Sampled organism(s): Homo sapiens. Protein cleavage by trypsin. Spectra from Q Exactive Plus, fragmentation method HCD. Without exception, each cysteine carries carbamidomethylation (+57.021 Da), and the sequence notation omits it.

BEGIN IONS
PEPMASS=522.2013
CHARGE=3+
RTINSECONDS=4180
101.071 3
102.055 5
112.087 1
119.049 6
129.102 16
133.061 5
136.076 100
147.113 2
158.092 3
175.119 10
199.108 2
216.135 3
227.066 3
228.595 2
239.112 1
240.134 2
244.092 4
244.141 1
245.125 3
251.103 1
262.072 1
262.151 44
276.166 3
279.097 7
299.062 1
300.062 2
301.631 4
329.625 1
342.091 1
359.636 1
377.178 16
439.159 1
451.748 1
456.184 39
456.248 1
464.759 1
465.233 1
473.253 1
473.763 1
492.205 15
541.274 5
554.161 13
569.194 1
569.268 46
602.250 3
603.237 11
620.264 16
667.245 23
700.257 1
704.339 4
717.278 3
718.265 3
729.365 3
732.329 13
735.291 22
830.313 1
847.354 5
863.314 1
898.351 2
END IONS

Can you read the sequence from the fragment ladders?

Precursor neutral mass is 1563.582 Da (m/z 522.2013, charge state 3+).

y-ion series, C-terminus onward, starting at 19.018 (water plus a proton):
y1 175.119: +156.101 = R
y2 262.151: +87.032 = S
y3 377.178: +115.027 = D
y4 492.205: +115.027 = D
y5 620.264: +128.059 = Q
y6 735.291: +115.027 = D
y7 898.351: +163.060 = Y
Delta mass, final y ion to intact peptide (MH+): 666.24 = an unread stretch

The b series is read from the N-terminus and starts from a proton (1.007):
b(n) 554.161: +553.154 = an unread stretch
b(n) 667.245: +113.084 = L/I
b(n) 830.313: +163.068 = Y

Sequence with mass gaps: [553.154 Da]LYDQDDSR. Any L could be I.

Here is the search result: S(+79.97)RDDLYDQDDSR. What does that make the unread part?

S(+79.97)RDD accounts for the 553.154 gap (calc. 553.153).
The whole peptide comes to 1563.584 Da, against 1563.582 measured.

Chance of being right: 0.99
Assignments:
m/z 101.07: imm. Q
m/z 112.09: imm. R-NH3
m/z 136.08: imm. Y
m/z 158.09: y1-NH3
m/z 175.12: y1
m/z 228.60: b4-H3PO4++
m/z 244.09: internal DQ
m/z 244.14: y2-H2O
m/z 245.13: y2-NH3
m/z 251.10: internal YD-CO
m/z 262.15: y2
m/z 279.10: internal YD
m/z 301.63: y5-H2O++
m/z 359.64: y6-NH3++
m/z 377.18: y3
m/z 456.18: b4-H3PO4
m/z 492.21: y4
m/z 554.16: b4
m/z 569.27: b5-H3PO4
m/z 602.25: y5-H2O
m/z 603.24: y5-NH3
m/z 620.26: y5
m/z 667.25: b5
m/z 717.28: y6-H2O
m/z 718.27: y6-NH3
m/z 732.33: b6-H3PO4
m/z 735.29: y6
m/z 830.31: b6
m/z 847.35: b7-H3PO4
m/z 898.35: y7